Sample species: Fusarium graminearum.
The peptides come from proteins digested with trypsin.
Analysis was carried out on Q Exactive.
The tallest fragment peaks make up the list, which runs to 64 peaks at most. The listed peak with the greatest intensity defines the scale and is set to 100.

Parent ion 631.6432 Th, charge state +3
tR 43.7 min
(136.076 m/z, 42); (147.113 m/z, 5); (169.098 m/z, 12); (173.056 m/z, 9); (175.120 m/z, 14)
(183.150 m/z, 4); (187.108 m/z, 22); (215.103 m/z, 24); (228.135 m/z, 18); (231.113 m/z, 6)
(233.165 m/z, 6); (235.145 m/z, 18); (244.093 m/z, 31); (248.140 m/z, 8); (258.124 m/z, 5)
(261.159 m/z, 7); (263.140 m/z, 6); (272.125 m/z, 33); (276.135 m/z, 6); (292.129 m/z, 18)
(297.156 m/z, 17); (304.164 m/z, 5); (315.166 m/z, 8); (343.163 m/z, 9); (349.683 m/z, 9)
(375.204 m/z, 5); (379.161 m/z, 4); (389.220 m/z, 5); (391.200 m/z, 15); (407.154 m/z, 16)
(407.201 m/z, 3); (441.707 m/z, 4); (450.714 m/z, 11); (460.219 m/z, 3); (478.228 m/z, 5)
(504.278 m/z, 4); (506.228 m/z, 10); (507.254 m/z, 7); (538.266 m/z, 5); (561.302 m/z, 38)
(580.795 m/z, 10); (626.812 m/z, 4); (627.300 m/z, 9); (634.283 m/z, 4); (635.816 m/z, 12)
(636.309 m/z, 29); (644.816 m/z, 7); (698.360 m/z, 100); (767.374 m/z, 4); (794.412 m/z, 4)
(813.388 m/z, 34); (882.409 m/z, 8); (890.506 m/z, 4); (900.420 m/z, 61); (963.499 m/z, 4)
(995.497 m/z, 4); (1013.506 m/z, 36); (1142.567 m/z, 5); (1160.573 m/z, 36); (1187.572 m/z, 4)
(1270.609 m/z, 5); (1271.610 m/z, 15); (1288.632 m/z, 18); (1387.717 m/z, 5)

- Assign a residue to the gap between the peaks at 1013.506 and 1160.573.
  Gap of 147.067 observed, consistent with residue mass 147.068 for phenylalanine (F).

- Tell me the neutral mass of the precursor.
  First m/z − 1.00728, then × 3: 1891.908 Da.

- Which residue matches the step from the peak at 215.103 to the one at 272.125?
  The peaks are 57.022 apart, matching glycine (G) with residue mass 57.021.

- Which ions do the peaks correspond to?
  136.076 imm(Y), 173.056 internal DG, 175.120 y1+, 187.108 a2+, 215.103 b2+, 228.135 internal VQ, 233.165 internal FL-CO, 235.145 internal YV-CO, 244.093 internal DGA, 248.140 internal QF-CO, 261.159 internal FL, 263.140 internal YV, 272.125 b3+, 276.135 internal QF, 292.129 internal GAY, 304.164 y2+, 315.166 a4+, 343.163 b4+, 349.683 y6++, 375.204 internal VQF, 389.220 internal QFL, 391.200 internal YVQ, 407.201 y7++, 441.707 y8-H2O++, 450.714 y8++, 478.228 a5+, 504.278 y4+, 506.228 b5+, 507.254 y9++, 538.266 internal YVQF, 561.302 y5+, 580.795 y10++, 635.816 y11-H2O++, 636.309 y11-NH3++, 644.816 y11++, 698.360 y6+, 767.374 y13-NH3++, 813.388 y7+, 882.409 y8-H2O+, 900.420 y8+, 995.497 y9-H2O+, 1013.506 y9+, 1142.567 y10-H2O+, 1160.573 y10+, 1271.610 y11-NH3+, 1288.632 y11+

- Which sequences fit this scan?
  VDGAYVQFLSN[Deamidated]HGSLER
P(correct): 0.99